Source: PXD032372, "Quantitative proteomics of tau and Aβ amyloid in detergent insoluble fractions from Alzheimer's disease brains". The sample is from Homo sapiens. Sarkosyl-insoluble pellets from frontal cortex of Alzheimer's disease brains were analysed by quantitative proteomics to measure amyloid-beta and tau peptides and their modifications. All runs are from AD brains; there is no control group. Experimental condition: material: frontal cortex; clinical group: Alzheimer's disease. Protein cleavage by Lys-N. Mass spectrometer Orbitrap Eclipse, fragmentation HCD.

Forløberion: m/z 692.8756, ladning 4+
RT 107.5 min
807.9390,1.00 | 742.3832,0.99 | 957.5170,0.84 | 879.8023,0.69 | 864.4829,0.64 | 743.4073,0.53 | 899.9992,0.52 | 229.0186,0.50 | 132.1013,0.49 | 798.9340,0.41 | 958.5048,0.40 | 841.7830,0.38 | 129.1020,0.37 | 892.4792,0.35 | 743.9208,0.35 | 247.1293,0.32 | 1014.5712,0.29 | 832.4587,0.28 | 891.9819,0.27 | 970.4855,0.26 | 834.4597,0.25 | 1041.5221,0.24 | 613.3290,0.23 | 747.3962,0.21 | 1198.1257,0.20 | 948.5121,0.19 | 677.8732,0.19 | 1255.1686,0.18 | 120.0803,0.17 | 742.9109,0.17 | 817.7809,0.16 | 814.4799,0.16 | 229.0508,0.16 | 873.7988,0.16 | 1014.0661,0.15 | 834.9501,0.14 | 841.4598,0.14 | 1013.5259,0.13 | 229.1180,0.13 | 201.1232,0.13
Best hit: KNLQEEIDALESRVESIQRVLADL (fairly high)
PTMs: none
Monoisotopic mass: 2767.4716 Da
Mass error: +0.6 ppm
Bond coverage: 10 of 23
Species: Homo sapiens
Precursor neutral mass: 2767.473 Da
Order not fixed by the main ion series: K1-E5, E11-I17, Q18-L21
Explained peaks:
132.1013: y(1)
247.1293: y(2)
814.4799: y(7)
807.9390: y(14)²⁺
864.4829: y(15)²⁺
899.9992: y(16)²⁺
957.5170: y(17)²⁺
1014.0661: y(18)²⁺
613.3290: b(5)
742.3832: b(6)
970.4855: b(8)
1041.5221: b(9)
817.7809: b(21)³⁺
841.4598: b(22)³⁺
879.8023: b(23)³⁺
229.1180: y(2)-H2O
798.9340: y(14)-H2O²⁺
948.5121: y(17)-H2O²⁺
1198.1257: y(21)-H2O²⁺
1255.1686: y(22)-NH3²⁺
1013.5259: a(9)
201.1232: int(SI)
1014.5712: y(18)²⁺+i